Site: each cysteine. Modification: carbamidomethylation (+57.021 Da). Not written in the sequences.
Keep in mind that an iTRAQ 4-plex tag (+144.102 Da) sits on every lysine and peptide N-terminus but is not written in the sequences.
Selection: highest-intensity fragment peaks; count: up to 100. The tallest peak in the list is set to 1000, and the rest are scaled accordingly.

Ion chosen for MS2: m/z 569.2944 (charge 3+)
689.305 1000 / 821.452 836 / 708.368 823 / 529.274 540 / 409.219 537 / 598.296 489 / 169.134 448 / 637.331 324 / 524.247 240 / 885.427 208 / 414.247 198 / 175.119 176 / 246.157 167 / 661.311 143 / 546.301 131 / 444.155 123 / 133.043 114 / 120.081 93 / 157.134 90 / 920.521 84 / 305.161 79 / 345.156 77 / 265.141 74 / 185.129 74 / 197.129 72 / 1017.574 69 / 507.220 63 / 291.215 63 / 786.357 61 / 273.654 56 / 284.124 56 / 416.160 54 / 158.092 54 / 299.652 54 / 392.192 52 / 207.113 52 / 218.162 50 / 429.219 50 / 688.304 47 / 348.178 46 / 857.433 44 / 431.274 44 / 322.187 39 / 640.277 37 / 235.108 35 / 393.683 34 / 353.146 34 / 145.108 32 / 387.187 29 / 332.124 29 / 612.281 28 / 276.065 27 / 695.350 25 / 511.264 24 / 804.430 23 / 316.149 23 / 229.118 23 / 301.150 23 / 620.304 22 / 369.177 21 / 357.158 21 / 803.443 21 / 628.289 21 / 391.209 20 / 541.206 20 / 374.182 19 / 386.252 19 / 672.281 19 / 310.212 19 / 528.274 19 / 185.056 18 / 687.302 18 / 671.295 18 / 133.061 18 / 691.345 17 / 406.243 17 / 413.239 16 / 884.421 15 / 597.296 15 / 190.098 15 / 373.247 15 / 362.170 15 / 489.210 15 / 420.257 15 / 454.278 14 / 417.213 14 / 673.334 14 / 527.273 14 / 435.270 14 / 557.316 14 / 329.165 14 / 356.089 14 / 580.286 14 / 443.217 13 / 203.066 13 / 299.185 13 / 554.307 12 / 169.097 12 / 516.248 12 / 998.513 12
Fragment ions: 175.119 -> y1; 322.187 -> y2; 409.219 -> y3; 524.247 -> y4; 637.331 -> y5; 708.368 -> y6; 821.452 -> y7; 920.521 -> y8; 1017.574 -> y9; 246.157 -> b1; 414.247 -> b3; 529.274 -> b4; 689.305 -> b5; 786.357 -> b6; 885.427 -> b7; 998.513 -> b8; 158.092 -> y1-NH3; 305.161 -> y2-NH3; 391.209 -> y3-H2O; 392.192 -> y3-NH3; 507.220 -> y4-NH3; 620.304 -> y5-NH3; 691.345 -> y6-NH3; 803.443 -> y7-H2O; 804.430 -> y7-NH3; 673.334 -> y12-H2O^2+; 511.264 -> b4-H2O; 671.295 -> b5-H2O; 218.162 -> a1; 386.252 -> a3; 661.311 -> a5; 857.433 -> a7; 157.134 -> internal IA-CO; 169.097 -> internal PA; 169.134 -> internal PV-CO; 185.056 -> internal DS-H2O; 185.129 -> internal IA; 197.129 -> internal PV; 203.066 -> internal DS; 207.113 -> internal SF-CO; 229.118 -> internal ID; 235.108 -> internal SF; 276.065 -> internal DC; 284.124 -> internal PAD; 310.212 -> internal PVI; 316.149 -> internal IDS; 357.158 -> internal CPV; 387.187 -> internal AIDS; 413.239 -> internal IAID; 444.155 -> internal PADC; 541.206 -> internal PADCP; 640.277 -> internal PADCPV; 120.081 -> F immonium; 133.043 -> C(cam) immonium; 145.108 -> intact tag
Hits: {"TPADCPVIAIDSFR": 0.99}
Chemical formula: C72[13C]3H120N19[15N]O23S
Theoretical neutral mass: 1704.8627 Da
Precursor error: -0.8 ppm
Matched intensity: 81%
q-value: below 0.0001
Protein match: Endoplasmic reticulum resident protein 44 (Erp44, Q9D1Q6)
Taxon: Mus musculus

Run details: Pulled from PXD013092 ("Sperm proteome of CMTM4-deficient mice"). Organism: Mus musculus. The sample: material: sperm; itraq mix: Cmtm4 knockout and wild type. Peptides were generated by digestion with trypsin. Mass spectrometer used: Q Exactive.